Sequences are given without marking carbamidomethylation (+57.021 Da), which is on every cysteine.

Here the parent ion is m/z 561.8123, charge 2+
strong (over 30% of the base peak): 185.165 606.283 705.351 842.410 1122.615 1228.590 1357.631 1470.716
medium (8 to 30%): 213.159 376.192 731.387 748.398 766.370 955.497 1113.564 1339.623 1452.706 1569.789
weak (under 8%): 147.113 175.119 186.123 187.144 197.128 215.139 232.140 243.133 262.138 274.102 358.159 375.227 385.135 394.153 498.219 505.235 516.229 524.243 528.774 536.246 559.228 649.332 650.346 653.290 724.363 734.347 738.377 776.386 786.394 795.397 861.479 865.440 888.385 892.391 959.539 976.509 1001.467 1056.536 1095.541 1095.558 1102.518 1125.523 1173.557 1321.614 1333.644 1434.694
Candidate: [+26.0157]-HGESVLVLDK
Confidence: tentative
What each peak is: 1122.615 precursor; 748.398 b7; 649.332 b6; 262.138 y2; 861.479 b8; 147.113 y1; 976.509 b9; 959.539 y9; 536.246 b5; 375.227 y3

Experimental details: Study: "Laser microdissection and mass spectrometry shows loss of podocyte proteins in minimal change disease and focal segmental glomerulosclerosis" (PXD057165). Origin (species): Homo sapiens. Sample details: material: kidney glomeruli (laser-microdissected, FFPE biopsy); clinical group: membranous nephropathy. The protein sample was treated with trypsin for digestion. The mass spectrometer used for acquisition was Q Exactive.